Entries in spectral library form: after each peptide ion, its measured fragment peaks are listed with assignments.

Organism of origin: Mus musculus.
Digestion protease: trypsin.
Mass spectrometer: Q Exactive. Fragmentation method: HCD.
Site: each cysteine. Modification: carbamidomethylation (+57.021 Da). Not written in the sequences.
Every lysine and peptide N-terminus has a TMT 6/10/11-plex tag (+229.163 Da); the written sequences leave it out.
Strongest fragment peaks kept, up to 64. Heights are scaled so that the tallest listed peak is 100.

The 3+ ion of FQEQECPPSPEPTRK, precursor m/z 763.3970
101.07	4	Imm-Q
102.06	4	Imm-E
133.04	9	Imm-C(cam)
158.12	5	?
175.12	7	?
176.16	10	?
186.15	3	?
188.16	5	?
194.13	14	?
195.11	8	int. PP
229.17	3	?
230.17	100	intact tag
240.10	4	int. QE-H2O
241.08	5	?
258.11	4	int. QE
282.15	10	int. PPS
317.67	5	?
349.24	12	a1
357.23	3	y4-NH3++
365.74	22	y4++
376.28	40	y1
377.24	25	b1
446.73	3	?
447.31	3	?
478.79	10	y6++
505.30	24	b2
508.24	9	int. PPSPE
570.83	8	y8++
605.85	8	?
606.35	10	a3
610.85	8	y9-NH3++
619.36	38	y9++
634.34	25	b3
651.37	4	?
699.37	8	y10++
713.45	13	y4-NH3
716.39	4	?
716.90	19	?
730.48	11	y4
754.89	3	y11-H2O++
758.05	3	?
758.86	3	?
819.91	5	?
863.44	9	a5
891.44	26	b5
908.47	4	?
924.50	3	?
939.54	3	y6-NH3
956.48	3	y14++
956.57	12	y6
960.46	9	?
965.96	7	?
1023.48	14	a6
1025.48	4	?
1051.47	18	b6
1059.03	3	?
1059.53	4	?
1066.03	12	?
1066.53	17	?
1081.59	4	?
1140.65	9	y8
1168.42	3	?
1237.71	12	y9
1476.24	3	?
Match confidence: 99%